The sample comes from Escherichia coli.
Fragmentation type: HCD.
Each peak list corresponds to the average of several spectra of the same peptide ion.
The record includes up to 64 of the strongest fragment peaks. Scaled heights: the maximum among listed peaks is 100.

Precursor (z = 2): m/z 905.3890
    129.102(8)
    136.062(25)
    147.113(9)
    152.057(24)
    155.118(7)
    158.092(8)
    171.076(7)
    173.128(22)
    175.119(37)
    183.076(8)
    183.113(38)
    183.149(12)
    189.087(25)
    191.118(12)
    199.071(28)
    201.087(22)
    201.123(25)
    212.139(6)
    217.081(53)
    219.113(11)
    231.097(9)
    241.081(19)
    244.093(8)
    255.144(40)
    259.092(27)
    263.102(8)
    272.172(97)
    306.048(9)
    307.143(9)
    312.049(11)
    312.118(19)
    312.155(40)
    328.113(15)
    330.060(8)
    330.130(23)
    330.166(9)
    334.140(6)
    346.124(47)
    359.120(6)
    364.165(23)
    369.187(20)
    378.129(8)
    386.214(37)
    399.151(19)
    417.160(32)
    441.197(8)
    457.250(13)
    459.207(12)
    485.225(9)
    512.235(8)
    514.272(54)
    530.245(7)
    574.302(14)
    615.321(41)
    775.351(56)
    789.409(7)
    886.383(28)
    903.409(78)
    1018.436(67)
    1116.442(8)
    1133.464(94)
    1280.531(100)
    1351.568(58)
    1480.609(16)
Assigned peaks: 175.119 [y1], 272.172 [y2], 386.214 [y3], 457.250 [y4], 514.272 [y5], 615.321 [y6], 775.351 [y7], 903.409 [y8], 1018.436 [y9], 1133.464 [y10], 1280.531 [y11], 1351.568 [y12], 1480.609 [y13], 201.123 [b2], 330.166 [b3], 459.207 [b4], 530.245 [b5], 158.092 [y1-NH3], 255.144 [y2-NH3], 369.187 [y3-NH3], 886.383 [y8-NH3], 1116.442 [y10-NH3], 183.113 [b2-H2O], 312.155 [b3-H2O], 441.197 [b4-H2O], 512.235 [b5-H2O], 173.128 [a2], 189.087 [int(SE-CO)], 191.118 [int(AF-CO)], 199.071 [int(SE-H2O)], 201.087 [int(D[Methyl]A)], 217.081 [int(SE)], 219.113 [int(AF)], 231.097 [int(ED[Methyl]-CO)], 241.081 [int(ED[Methyl]-H2O)], 244.093 [int(DQ)], 259.092 [int(ED[Methyl])], 263.102 [int(FD)], 312.118 [int(ED[Methyl]A-H2O)], 328.113 [int(SED[Methyl]-H2O)], 330.130 [int(ED[Methyl]A)], 334.140 [int(AFD)], 346.124 [int(SED[Methyl])], 359.120 [int(DDQ)], 378.129 [int(FDD)], 417.160 [int(SED[Methyl]A)]
Peptide candidates:
#1 LSED[Methyl]AFDDQC[Carbamidomethyl]TGANPR 0.99
Mods: methylation on D4 and carbamidomethylation on C10 | Calculated mass: 1808.7635 Da | Backbone bonds with an ion: 14 of 15